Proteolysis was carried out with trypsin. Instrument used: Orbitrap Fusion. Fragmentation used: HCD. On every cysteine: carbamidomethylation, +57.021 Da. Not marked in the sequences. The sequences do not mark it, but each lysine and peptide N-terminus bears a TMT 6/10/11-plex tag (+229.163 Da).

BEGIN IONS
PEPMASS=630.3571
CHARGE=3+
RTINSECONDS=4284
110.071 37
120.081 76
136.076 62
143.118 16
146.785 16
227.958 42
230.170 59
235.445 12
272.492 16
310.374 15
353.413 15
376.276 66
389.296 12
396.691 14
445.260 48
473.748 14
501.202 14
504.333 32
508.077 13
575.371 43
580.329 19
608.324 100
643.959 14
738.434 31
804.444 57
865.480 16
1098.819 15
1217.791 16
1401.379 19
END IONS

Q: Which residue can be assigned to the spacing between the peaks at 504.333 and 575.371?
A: The two peaks differ by 71.038; this matches alanine (A), residue mass 71.037.

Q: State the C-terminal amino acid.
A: Lysine, i.e. K.

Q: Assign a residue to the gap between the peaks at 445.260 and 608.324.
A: Taking the difference yields 163.064, in agreement with tyrosine (Y), residue mass 163.063.

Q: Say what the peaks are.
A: 120.081 imm(F), 136.076 imm(Y), 230.170 intact tag, 376.276 y1, 445.260 b2, 504.333 y2, 575.371 y3, 580.329 a3, 608.324 b3, 738.434 y4, 804.444 b5

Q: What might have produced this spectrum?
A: SQYPVFTVYAQK
Probability: 0.99